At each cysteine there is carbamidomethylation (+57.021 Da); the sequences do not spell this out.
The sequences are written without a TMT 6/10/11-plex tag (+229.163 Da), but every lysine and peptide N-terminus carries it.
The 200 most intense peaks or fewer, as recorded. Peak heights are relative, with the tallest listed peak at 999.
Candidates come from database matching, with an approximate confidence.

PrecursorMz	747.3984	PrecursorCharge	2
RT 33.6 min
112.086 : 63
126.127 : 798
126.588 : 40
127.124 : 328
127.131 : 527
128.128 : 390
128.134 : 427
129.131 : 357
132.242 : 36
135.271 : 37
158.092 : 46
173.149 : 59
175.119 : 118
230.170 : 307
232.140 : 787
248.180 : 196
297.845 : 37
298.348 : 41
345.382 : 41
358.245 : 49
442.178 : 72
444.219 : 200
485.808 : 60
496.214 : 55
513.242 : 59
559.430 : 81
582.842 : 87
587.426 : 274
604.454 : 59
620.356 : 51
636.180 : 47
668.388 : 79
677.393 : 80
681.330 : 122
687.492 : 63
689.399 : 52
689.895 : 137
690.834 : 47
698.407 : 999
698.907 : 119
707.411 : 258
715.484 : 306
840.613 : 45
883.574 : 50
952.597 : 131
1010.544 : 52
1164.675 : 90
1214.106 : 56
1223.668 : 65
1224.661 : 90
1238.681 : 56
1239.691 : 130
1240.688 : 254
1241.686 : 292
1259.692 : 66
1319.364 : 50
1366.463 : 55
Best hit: KQPAS[Phospho]PDGR (99%)
Modifications: phosphorylation on S5; Elemental formula: C55[13C]8H107N16[15N]2O21P; Monoisotopic mass: 1492.7805 Da; Error: +1.2 ppm; Explained intensity: 71%; Backbone bonds with an ion: 6 of 8; Protein match: Arginine-glutamic acid dipeptide repeats protein (RERE, Q9P2R6); Location: 590-598; Organism: Homo sapiens; Neutral mass: 1492.782 Da; Order not shown by the fragments: P3-A4, P6-D7
Fragment ions: y1 at 175.119, y2 at 232.140, y4 at 444.219, b1 at 587.426, b2 at 715.484, b4 at 883.574, y1-NH3 at 158.092, y5-H3PO4 at 513.242, y7-H3PO4 at 681.330, b5-H3PO4 at 952.597, b7-H3PO4 at 1164.675, b7-H3PO4 2+ at 582.842, a1 at 559.430, a2 at 687.492, prec-H3PO4 2+ at 698.407, Imm-R-NH3 at 112.086, intact tag at 230.170, reporter at 126.127, reporter at 127.124, reporter at 127.131, reporter at 128.128, reporter at 128.134, reporter at 129.131, prec-H3PO4 2+ iso1 at 698.907

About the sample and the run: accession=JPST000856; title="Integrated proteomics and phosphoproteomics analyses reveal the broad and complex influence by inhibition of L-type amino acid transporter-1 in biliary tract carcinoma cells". The sample was obtained from Homo sapiens. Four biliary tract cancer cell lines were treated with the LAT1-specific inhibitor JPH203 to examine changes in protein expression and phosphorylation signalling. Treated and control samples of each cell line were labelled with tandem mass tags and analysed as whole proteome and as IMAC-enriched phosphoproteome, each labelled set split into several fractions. The sample: strain: HuCCT1; material: biliary tract cancer cells; extract: IMAC phosphopeptide enrichment. Digest: trypsin. Source instrument: Q Exactive.